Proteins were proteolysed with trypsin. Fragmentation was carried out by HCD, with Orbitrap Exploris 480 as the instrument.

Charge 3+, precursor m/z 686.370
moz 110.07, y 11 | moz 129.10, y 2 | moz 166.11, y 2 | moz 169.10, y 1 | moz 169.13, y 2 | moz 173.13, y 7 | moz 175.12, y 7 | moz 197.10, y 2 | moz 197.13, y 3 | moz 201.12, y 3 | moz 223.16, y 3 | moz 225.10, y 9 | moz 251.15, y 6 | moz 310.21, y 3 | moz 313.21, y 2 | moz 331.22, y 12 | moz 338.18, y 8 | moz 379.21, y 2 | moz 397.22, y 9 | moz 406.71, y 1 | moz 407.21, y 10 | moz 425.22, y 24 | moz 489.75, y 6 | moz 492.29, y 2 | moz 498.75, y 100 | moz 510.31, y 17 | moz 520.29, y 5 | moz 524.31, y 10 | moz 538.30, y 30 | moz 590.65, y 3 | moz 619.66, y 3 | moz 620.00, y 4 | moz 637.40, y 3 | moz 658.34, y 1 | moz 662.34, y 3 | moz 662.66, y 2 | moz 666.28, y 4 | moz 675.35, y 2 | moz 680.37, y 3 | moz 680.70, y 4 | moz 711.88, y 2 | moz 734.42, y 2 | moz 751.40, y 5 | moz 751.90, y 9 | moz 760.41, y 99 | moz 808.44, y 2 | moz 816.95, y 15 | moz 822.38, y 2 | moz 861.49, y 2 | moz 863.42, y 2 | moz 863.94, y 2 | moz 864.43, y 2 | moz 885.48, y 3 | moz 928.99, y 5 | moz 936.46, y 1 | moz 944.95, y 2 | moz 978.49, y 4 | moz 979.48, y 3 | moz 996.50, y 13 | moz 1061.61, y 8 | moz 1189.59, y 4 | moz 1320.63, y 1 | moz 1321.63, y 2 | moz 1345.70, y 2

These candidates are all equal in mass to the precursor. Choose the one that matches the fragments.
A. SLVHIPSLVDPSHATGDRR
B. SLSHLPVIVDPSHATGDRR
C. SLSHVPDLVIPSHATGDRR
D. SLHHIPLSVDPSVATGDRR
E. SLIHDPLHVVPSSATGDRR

B, namely SLSHLPVIVDPSHATGDRR.

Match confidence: 0.99
Ion assignments: imm(H) at 110.07, y2++ at 166.11, internal-PV-CO at 169.13, a2 at 173.13, y1 at 175.12, internal-SH-CO at 197.10, internal-PV at 197.13, b2 at 201.12, internal-HL-CO at 223.16, internal-SH at 225.10, internal-HL at 251.15, internal-LPV at 310.21, y2-H2O at 313.21, y2 at 331.22, y6++ at 338.18, a4 at 397.22, y7++ at 406.71, b4-H2O at 407.21, b4 at 425.22, y9-H2O++ at 489.75, y9++ at 498.75, a5 at 510.31, b5-H2O at 520.29, internal-PVIVD at 524.31, b5 at 538.30, y16+++ at 590.65, y17+++ at 619.66, y17+++ 13C at 620.00, y12++ at 662.34, y6 at 675.35, precursor-H2O+++ at 680.37, precursor-NH3+++ at 680.70, y13++ at 711.88, b7 at 734.42, y14-H2O++ at 751.40, y14-NH3++ at 751.90, y14++ at 760.41, y15-NH3++ at 808.44, y15++ at 816.95, b17++ at 863.94, y16++ at 885.48, y17++ at 928.99, y9-H2O at 978.49, y9 at 996.50, b10 at 1061.61